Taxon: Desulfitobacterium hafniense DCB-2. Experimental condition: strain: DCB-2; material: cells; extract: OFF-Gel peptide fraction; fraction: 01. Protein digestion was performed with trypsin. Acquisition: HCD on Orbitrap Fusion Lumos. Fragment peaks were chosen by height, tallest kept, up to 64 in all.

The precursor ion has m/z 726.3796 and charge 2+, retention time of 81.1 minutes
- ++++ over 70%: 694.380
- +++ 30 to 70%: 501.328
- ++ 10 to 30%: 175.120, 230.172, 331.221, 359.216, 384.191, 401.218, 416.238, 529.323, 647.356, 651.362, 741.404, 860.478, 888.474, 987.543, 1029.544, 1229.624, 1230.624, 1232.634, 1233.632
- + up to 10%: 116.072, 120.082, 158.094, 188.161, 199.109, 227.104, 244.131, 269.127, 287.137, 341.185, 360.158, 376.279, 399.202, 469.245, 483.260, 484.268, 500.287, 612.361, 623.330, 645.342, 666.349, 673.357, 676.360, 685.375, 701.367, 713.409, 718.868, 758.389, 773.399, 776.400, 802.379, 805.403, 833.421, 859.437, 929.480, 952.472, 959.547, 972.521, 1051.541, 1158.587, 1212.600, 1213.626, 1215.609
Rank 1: (tmt)-EGIM(ox)EFVPER
Reliability: very high
Other candidates: none
Chemical formula: C61[13C]4H103N14[15N]O20S | Theoretical neutral mass: 1450.7329 Da | Mass error: +8.1 ppm | Source protein: Valine--tRNA ligase (valS, B8FVG4) | Taxon: Desulfitobacterium hafniense
Marked peaks:
mz,ion
120.082,Imm-F
158.094,y1-NH3
175.120,y1
230.172,cleaved tag
287.137,y2-NH3
331.221,a1
359.216,b1
384.191,y3-NH3
401.218,y3
416.238,b2
483.260,y4-NH3
500.287,y4
501.328,a3
529.323,b3
612.361,b4-CH4SO
647.356,y5
676.360,b4
694.380,precursor-CH4SO 2+
741.404,b5-CH4SO
758.389,y6-H2O
776.400,y6
805.403,b5
859.437,y7-CH4SO
888.474,b6-CH4SO
952.472,b6
972.521,y8-CH4SO
987.543,b7-CH4SO
1029.544,y9-CH4SO
1051.541,b7